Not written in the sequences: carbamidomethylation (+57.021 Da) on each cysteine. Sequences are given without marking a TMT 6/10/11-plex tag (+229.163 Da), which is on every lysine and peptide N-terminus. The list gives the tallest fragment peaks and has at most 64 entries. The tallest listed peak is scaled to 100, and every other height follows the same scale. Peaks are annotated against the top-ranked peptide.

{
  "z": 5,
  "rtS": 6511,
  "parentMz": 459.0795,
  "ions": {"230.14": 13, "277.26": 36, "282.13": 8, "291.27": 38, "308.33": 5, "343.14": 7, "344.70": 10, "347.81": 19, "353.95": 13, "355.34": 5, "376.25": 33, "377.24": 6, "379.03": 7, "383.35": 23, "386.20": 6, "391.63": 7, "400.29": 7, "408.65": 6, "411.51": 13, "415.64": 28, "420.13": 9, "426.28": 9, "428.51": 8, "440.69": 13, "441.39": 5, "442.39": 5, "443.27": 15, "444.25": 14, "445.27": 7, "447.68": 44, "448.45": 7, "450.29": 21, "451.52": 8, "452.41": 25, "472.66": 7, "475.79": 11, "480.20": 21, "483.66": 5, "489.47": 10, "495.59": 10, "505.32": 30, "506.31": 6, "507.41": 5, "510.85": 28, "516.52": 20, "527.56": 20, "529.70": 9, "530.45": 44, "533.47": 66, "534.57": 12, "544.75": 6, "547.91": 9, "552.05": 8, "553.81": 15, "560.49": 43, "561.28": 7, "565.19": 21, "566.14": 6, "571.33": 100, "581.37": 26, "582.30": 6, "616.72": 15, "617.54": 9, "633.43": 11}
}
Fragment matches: 376.25 [y1 +K] | 505.32 [y2 +E] | 633.43 [y3 +Q] | 560.49 [y5++ +KE] | 533.47 [y9+++] | 571.33 [y10+++ +L] | 343.14 [b1 +L] | 581.37 [b3 +TH] | 291.27 [b3++] | 530.45 [b7++] | 426.28 [b2-H2O] | 377.24 [y1 isotope] | 506.31 [y2 isotope] | 582.30 [b3 isotope]
Possible identities:
1. LTHLIDHLKEQEK - 99%
Calculated mass: 2290.3618 Da
Precursor mass error: -0.3 ppm
Intensity explained: 40%
Cleavages seen: 8 of 12
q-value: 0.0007
Protein's organism: Homo sapiens
Observed mass: 2290.361 Da
Stretches of unproven order: T2-H3, I5-H7, K9-E10

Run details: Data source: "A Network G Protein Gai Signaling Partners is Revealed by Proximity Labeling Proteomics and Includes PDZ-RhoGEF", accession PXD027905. In terms of species, the sample is from Homo sapiens. Proteolysis: trypsin. Measured on Orbitrap Fusion (CID). Fragment m/z values are accurate only to about 0.5.